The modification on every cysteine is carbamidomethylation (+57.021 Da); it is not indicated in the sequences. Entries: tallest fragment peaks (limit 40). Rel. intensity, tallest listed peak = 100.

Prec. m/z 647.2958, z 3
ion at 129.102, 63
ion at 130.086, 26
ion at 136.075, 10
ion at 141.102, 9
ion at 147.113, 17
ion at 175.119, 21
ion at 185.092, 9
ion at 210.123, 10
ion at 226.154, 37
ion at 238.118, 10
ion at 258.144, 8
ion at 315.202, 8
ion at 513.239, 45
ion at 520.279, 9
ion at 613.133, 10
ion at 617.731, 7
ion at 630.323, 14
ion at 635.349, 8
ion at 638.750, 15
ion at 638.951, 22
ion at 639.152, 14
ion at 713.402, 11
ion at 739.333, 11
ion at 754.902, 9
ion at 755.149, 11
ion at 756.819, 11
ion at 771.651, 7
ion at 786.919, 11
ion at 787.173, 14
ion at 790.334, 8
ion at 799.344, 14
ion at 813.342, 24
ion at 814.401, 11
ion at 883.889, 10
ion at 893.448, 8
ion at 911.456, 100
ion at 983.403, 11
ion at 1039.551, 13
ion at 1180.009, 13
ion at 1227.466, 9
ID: [+26.0157]-SRENPEEDEDQRNPAK 35%
Annotation: {"y1": 147.113, "y3": 315.202, "y6": 713.402, "b4": 513.239, "b6": 739.333, "b8": 983.403, "b10": 1227.466, "b13++": 813.342, "y1-H2O": 129.102, "y1-NH3": 130.086}

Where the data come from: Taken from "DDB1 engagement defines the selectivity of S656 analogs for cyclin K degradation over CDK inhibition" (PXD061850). Source species: Homo sapiens. Experimental condition: strain: OCI-AML5; material: cells. Digestion of the proteins employed trypsin. Acquisition: HCD on Q Exactive HF.